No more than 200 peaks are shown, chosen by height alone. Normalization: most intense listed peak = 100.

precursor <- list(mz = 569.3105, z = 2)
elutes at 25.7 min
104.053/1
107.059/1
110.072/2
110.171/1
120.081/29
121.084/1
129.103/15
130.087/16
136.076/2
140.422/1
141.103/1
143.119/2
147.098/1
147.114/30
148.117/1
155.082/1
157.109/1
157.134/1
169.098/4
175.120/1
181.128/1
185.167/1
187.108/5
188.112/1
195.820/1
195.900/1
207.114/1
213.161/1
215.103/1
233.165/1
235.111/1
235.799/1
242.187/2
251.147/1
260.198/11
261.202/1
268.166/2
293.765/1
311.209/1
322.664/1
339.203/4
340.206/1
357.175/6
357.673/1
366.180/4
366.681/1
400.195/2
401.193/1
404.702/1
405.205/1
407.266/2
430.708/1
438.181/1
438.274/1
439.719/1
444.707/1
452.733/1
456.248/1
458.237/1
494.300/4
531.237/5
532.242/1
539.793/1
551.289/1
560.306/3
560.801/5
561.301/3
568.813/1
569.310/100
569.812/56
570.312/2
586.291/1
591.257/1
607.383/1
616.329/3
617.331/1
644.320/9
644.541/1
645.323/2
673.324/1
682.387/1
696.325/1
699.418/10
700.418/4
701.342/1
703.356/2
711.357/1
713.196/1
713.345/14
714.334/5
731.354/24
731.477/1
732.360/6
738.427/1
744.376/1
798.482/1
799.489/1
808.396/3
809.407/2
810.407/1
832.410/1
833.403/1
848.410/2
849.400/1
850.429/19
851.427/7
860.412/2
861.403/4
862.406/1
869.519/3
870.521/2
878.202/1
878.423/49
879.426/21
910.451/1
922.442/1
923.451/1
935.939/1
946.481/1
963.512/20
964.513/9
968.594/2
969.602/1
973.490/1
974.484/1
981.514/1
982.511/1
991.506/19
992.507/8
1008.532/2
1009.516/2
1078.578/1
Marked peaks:
ion	m/z
y1+	147.114
y2+	260.198
y3+	407.266
y4+	494.300
y5+	607.383
y6+	738.427
y8+	981.514
b3+	400.195
b4+	531.237
b5+	644.320
b5++	322.664
b6+	731.354
b6++	366.180
b7+	878.423
b7++	439.719
b8+	991.506
y1-H2O+	129.103
y1-NH3+	130.087
y2-H2O+	242.187
b6-H2O+	713.345
b6-NH3+	714.334
b6-H2O++	357.175
b7-H2O+	860.412
b7-NH3+	861.403
b7-H2O++	430.708
b8-H2O+	973.490
b8-NH3+	974.484
a5+	616.329
a6+	703.356
a7+	850.429
a8+	963.512
precursor-H2O++	560.306
precursor-NH3++	560.801
precursor++	569.310
internal SF-CO	207.114
internal SF	235.111
imm. M	104.053
imm. F	120.081
imm. F isotope	121.084
y1+ isotope	148.117
y2+ isotope	261.202
b6-H2O++ isotope	357.673
b6++ isotope	366.681
b4+ isotope	532.242
precursor-NH3++ isotope	561.301
precursor++ isotope	569.812
precursor++ 2nd isotope	570.312
a5+ isotope	617.331
b5+ isotope	645.323
b6+ isotope	732.360
a7+ isotope	851.427
b7-NH3+ isotope	862.406
b7+ isotope	879.426
a8+ isotope	964.513
y8+ isotope	982.511
b8+ isotope	992.507
Possible identities:
1) RNEMISFIK (0.99)
Modified residues: none
Calculated mass: 1136.6012 Da
Observed mass: 1136.606 Da
Stretches of unproven order: N2-E3

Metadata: Origin (species): Desulfofundulus sp. TPOSR. The study asks which enzymes a newly isolated thermophilic sulfate reducer uses to oxidise methanol, since its methyl transferase operon is incomplete. Cells were grown with sulfate and methanol, ethanol or lactate as electron donor, in medium with or without cobalt and vitamin B12, and whole-cell proteomes were compared by label-free quantification. Sample conditions: strain: TPOSR (DSM 110707); genome: GCF_011393055.1; material: cells; treatment: lactate (20 mM) as electron donor; time: mid-exponential phase. Digestion enzyme: trypsin. Instrument = Orbitrap Exploris 480; fragmentation = HCD.